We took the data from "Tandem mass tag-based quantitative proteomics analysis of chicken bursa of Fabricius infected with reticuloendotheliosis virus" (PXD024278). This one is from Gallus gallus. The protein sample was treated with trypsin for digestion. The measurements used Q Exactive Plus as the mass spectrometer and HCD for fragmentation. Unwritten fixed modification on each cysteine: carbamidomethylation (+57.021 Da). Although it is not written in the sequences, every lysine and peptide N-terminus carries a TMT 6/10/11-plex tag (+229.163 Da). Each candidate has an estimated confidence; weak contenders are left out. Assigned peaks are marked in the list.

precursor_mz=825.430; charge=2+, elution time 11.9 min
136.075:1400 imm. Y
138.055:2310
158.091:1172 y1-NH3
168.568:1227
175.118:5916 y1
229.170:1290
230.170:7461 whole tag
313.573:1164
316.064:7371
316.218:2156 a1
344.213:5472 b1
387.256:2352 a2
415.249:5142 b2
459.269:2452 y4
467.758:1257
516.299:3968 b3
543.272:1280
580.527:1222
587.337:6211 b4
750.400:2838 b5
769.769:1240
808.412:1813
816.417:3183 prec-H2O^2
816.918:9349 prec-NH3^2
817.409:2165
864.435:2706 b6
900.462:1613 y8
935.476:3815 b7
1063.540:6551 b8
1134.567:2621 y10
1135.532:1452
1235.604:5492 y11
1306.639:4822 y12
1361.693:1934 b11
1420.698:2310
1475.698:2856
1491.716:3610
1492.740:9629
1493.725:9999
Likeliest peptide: NATAYNAQQGLNR
Chance of being right: 99%
Lower-ranked matches: none close
Elemental formula: C66[13C]4H113N22[15N]O23 | Calculated monoisotopic mass: 1648.8484 Da | Backbone bonds with an ion: 11 of 12 | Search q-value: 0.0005 | From protein: Transcription initiation factor TFIID subunit (TAF1, A0A8V0YZ12) | Stretches of unproven order: G10-L11